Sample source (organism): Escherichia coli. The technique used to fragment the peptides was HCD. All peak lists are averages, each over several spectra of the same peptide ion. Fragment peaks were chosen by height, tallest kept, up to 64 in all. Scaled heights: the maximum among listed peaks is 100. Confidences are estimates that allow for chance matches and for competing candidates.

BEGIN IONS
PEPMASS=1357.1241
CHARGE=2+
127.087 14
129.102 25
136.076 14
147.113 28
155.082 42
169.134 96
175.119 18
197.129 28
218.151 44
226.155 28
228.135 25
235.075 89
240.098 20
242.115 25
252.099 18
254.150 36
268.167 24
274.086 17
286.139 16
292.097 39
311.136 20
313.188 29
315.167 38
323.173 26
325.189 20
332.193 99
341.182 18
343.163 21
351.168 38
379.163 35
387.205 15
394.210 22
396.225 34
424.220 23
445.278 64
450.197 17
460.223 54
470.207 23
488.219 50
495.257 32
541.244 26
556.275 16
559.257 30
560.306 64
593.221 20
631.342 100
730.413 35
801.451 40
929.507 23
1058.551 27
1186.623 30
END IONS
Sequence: M(+15.99)SGPVAQYGDQEFTGAEQAVADINAK (99%)
PTMs: oxidation on M1
Elemental formula: C115H177N31O43S
Intensity explained: 80%
Protein match: Leu/Ile/Val-binding protein (livJ, P0AD96)
Residues: 34-59
Protein's organism: Escherichia coli
Order not shown by the fragments: M1-S2, P4-V5, Q7-A16
Assignments: 127.09: int(GP-28) | 129.10: y1-18 | 136.08: immonium Y | 147.11: y1 | 155.08: int(GP) | 169.13: int(PV-28) | 197.13: int(PV) | 218.15: y2 | 228.14: int(IN) | 235.08: b2 | 242.12: int(SGP) | 254.15: int(GPV) | 268.17: int(PVA) | 274.09: b3-18 | 286.14: int(VAD) | 292.10: b3 | 315.17: y3-17 | 325.19: int(GPVA) | 332.19: y3 | 341.18: int(SGPV) | 343.16: int(DIN) | 396.23: int(PVAQ) | 424.22: b5-64 | 445.28: y4 | 460.22: a5 | 470.21: b5-18 | 488.22: b5 | 495.26: b6-64 | 541.24: b6-18 | 559.26: b6 | 560.31: y5 | 631.34: y6 | 730.41: y7 | 801.45: y8 | 929.51: y9 | 1058.55: y10